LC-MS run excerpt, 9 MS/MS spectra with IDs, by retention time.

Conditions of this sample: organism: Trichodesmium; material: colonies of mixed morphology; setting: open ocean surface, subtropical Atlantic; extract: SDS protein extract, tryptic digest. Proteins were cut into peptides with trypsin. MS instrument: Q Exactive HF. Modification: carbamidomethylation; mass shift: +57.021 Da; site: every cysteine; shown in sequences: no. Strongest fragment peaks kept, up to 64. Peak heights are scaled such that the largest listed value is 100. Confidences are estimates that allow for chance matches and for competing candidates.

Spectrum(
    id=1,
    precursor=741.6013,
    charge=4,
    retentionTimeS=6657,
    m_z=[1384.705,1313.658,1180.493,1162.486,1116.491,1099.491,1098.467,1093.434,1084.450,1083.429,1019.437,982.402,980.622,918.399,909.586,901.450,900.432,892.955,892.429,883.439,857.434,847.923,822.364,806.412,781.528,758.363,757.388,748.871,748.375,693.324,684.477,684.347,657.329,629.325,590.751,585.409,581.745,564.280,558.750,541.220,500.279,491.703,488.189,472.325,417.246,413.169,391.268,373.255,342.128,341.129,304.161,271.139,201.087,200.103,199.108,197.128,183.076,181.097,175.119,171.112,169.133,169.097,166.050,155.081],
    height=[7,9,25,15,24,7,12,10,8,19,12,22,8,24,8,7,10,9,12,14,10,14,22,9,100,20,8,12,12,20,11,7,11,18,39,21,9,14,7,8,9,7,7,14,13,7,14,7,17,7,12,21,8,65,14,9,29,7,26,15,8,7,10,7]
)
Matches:
1. AQAETGEIKGHYLNVTAPTCEEM[Oxidation]LER - 90%
Explained intensity: 57%; Backbone bonds with an ion: 12 of 25
Peak assignments: 175.119 y1 | 304.161 y2 | 417.246 y3 | 564.280 y4 | 693.324 y5 | 822.364 y6 | 982.402 y7 | 491.703 y7++ | 1083.429 y8 | 1180.493 y9 | 590.751 y9++ | 200.103 b2 | 271.139 b3 | 806.412 b15++ | 500.279 y4-CH4SO | 629.325 y5-CH4SO | 758.363 y6-CH4SO | 918.399 y7-CH4SO | 1116.491 y9-CH4SO | 1162.486 y9-H2O | 558.750 y9-CH4SO++ | 581.745 y9-H2O++ | 183.076 b2-NH3 | 541.220 b6-NH3 | 847.923 b16-H2O++ | 883.439 b17-H2O++ | 169.097 int. AP | 171.112 int. PT-CO | 181.097 int. PT-H2O | 199.108 int. PT | 201.087 int. AE

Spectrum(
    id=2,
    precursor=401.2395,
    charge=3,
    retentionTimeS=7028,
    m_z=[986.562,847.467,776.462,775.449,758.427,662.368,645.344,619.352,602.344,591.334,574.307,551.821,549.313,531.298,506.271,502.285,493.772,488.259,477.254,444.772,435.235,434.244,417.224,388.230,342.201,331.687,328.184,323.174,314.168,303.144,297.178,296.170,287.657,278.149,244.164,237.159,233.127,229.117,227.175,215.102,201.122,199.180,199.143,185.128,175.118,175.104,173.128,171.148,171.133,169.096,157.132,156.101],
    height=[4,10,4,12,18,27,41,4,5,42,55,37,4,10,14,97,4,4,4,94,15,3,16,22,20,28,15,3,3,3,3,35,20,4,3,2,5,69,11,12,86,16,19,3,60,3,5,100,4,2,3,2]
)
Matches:
1. VVDLLAPYRR - 99%
Explained intensity: 90%; Backbone bonds with an ion: 7 of 9
Peak assignments: 175.118 y1 | 591.334 y4 | 296.170 y4++ | 662.368 y5 | 331.687 y5++ | 775.449 y6 | 388.230 y6++ | 444.772 y7++ | 502.285 y8++ | 551.821 y9++ | 199.143 b2 | 314.168 b3 | 477.254 y3-NH3 | 574.307 y4-NH3 | 287.657 y4-NH3++ | 645.344 y5-NH3 | 323.174 y5-NH3++ | 758.427 y6-NH3 | 493.772 y8-NH3++ | 171.148 a2 | 157.132 int. LA-CO | 169.096 int. AP | 185.128 int. LA | 199.180 int. LL-CO | 201.122 int. DL-CO | 215.102 int. VD | 227.175 int. LL | 229.117 int. DL | 328.184 int. VDL | 342.201 int. DLL | 417.224 int. PYR | 488.259 int. APYR

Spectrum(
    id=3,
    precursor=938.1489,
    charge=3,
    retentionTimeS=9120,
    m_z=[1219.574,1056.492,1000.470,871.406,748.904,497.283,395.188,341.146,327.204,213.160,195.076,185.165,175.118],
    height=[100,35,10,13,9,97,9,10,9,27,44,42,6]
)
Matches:
1. VINPENLSESKVALVYGQMNEPPGAR - 90%
Explained intensity: 82%; Backbone bonds with an ion: 7 of 25
Peak assignments: 175.118 y1 | 497.283 y5 | 871.406 y8 | 1056.492 y10 | 1219.574 y11 | 213.160 b2 | 327.204 b3 | 185.165 a2 | 341.146 int. NPE

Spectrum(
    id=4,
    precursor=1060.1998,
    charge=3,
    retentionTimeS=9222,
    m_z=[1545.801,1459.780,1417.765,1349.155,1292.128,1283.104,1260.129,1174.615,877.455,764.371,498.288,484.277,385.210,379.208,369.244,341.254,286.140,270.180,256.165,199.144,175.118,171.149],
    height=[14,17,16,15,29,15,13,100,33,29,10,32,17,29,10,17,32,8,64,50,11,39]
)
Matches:
1. VVGIDLGTTNSCVAVM[Oxidation]EGGKPTVIANAEGFR - 90%
Explained intensity: 88%; Backbone bonds with an ion: 10 of 30
Peak assignments: 175.118 y1 | 379.208 y3 | 764.371 y7 | 877.455 y8 | 1174.615 y11 | 1545.801 y15 | 199.144 b2 | 256.165 b3 | 369.244 b4 | 484.277 b5 | 1283.104 y25-NH3++ | 1292.128 b26-NH3++ | 171.149 a2 | 341.254 a4 | 270.180 int. VGI | 286.140 int. GID | 385.210 int. VGID

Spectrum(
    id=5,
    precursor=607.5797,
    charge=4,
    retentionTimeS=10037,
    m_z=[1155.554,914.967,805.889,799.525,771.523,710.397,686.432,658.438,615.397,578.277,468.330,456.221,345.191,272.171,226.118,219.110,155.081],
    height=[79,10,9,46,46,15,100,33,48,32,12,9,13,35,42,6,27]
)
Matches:
1. RVVLFALPGAFTPTCSSTHLPR - 90%
Explained intensity: 94%; Backbone bonds with an ion: 7 of 21
Peak assignments: 272.171 y2 | 710.397 y6 | 1155.554 y10 | 578.277 y10++ | 468.330 b4 | 615.397 b5 | 686.432 b6 | 799.525 b7 | 805.889 y15-H2O++ | 658.438 a6 | 771.523 a7 | 155.081 int. PG | 219.110 int. FA | 226.118 int. PGA

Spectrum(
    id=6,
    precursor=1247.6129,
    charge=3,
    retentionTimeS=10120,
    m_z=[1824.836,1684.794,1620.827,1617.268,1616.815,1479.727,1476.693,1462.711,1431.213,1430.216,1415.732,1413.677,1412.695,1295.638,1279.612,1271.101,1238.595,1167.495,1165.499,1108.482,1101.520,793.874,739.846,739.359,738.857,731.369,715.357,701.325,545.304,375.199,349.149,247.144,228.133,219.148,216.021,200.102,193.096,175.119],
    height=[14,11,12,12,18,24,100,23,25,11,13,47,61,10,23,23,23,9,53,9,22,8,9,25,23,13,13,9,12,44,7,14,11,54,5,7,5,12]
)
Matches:
1. FVQAGSEVSALLGRM[Oxidation]PSAVGYQPTLGTEM[Oxidation]GELQER - 90%
Explained intensity: 61%; Backbone bonds with an ion: 9 of 34
Peak assignments: 175.119 y1 | 545.304 y4 | 731.369 y6 | 1108.482 y9 | 1165.499 y10 | 1476.693 y13 | 738.857 y13++ | 1824.836 y16 | 247.144 b2 | 375.199 b3 | 1101.520 y10-CH4SO | 1412.695 y13-CH4SO | 793.874 y14-H2O++ | 701.325 b7-H2O | 219.148 a2 | 200.102 int. QA | 228.133 int. VQ | 349.149 int. GYQ | 739.359 y13++ 13C

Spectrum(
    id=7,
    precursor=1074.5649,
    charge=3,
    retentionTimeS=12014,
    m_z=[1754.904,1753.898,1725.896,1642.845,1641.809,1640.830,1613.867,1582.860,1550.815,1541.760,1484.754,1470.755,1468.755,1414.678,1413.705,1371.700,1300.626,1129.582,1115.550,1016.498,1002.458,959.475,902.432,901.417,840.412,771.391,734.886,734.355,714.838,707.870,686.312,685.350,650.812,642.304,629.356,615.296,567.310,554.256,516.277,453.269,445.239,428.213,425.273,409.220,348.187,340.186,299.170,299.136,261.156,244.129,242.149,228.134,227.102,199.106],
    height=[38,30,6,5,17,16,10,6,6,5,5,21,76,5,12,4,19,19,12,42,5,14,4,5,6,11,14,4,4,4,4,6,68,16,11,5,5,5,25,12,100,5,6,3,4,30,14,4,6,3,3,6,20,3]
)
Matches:
1. DATRNQSGATLNAIAGVLPELIGGSADLAPSNK - 99%
Explained intensity: 85%; Backbone bonds with an ion: 20 of 32
Peak assignments: 261.156 y2 | 348.187 y3 | 445.239 y4 | 516.277 y5 | 629.356 y6 | 959.475 y10 | 1016.498 y11 | 1129.582 y12 | 1371.700 y14 | 1468.755 y15 | 734.886 y15++ | 686.312 b6 | 901.417 b9 | 1002.458 b10 | 1115.550 b11 | 615.296 b12++ | 1300.626 b13 | 650.812 b13++ | 1413.705 b14 | 1484.754 b15 | 1541.760 b16 | 771.391 b16++ | 1640.830 b17 | 1753.898 b18 | 244.129 y2-NH3 | 428.213 y4-NH3 | 642.304 b13-NH3++ | 734.355 b15-NH3++ | 199.106 int. PE-CO | 227.102 int. PE | 228.134 int. LN | 242.149 int. IAG | 299.136 int. PSN | 299.170 int. LNA | 340.186 int. LPE | 453.269 int. LPEL | 567.310 int. PELIGG | 1754.904 b18 13C

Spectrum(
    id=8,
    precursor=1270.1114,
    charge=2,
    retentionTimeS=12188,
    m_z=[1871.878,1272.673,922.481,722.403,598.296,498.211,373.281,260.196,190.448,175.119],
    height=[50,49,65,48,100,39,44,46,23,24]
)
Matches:
1. M[Oxidation]VHNGIEYGDMQLIAEAYDLLK - 85%
2. M[Oxidation]VHNGIEYGDMQLIAEAYDILK - 5%
I/L variants: identical fragment masses.
Explained intensity: 50%; Backbone bonds with an ion: 5 of 21
Peak assignments (top candidate): 260.196 y2 | 373.281 y3 | 722.403 y6 | 922.481 y8 | 498.211 b4

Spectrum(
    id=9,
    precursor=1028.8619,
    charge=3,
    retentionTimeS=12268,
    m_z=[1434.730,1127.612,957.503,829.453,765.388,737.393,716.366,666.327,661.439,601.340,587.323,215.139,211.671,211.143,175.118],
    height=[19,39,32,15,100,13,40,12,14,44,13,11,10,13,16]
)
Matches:
1. THLQDAVPLTLGQEFSGYVAQLDANLQR - 90%
Explained intensity: 87%; Backbone bonds with an ion: 8 of 27
Peak assignments: 175.118 y1 | 601.340 y5 | 716.366 y6 | 829.453 y7 | 957.503 y8 | 1127.612 y10 | 1434.730 y13 | 765.388 b7 | 737.393 a7 | 211.143 int. PL | 215.139 int. LT